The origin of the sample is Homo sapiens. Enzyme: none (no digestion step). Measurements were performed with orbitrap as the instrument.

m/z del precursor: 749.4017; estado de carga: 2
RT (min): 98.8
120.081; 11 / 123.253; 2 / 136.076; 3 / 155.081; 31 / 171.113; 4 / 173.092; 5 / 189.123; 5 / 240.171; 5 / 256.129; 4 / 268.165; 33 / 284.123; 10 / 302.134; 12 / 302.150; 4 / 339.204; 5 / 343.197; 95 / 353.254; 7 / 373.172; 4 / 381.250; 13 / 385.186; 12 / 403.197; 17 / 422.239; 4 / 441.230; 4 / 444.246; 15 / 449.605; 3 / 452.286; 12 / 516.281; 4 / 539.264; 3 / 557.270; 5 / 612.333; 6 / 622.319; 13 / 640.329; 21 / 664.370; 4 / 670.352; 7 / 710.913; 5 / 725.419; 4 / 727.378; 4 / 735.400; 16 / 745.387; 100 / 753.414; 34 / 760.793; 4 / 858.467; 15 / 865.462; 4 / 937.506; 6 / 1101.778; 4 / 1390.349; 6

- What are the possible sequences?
  1. ATEAPGLIPGFTPGLG 0.99

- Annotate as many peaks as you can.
  189.123,y2
343.197,y4
444.246,y5
745.387,y8
858.467,y9
173.092,b2
302.134,b3
373.172,b4
640.329,b7
753.414,b8
171.113,y2-H2O
727.378,y8-H2O
155.081,b2-H2O
284.123,b3-H2O
622.319,b7-H2O
735.400,b8-H2O
612.333,a7
725.419,a8
256.129,int(TPG)
268.165,int(PGL)
302.150,int(PGF)
339.204,int(APGL)
381.250,int(PGLI)
403.197,int(PGFT)
557.270,int(PGFTPG)
120.081,imm(F)

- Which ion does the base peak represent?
  m/z: 745.387 | Ion: y8 | Description: the last 8 residues (PGFTPGLG), charge 1+

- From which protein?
  Ubiquilin-1 (UBQLN1, Q9UMX0), residues 474 to 489.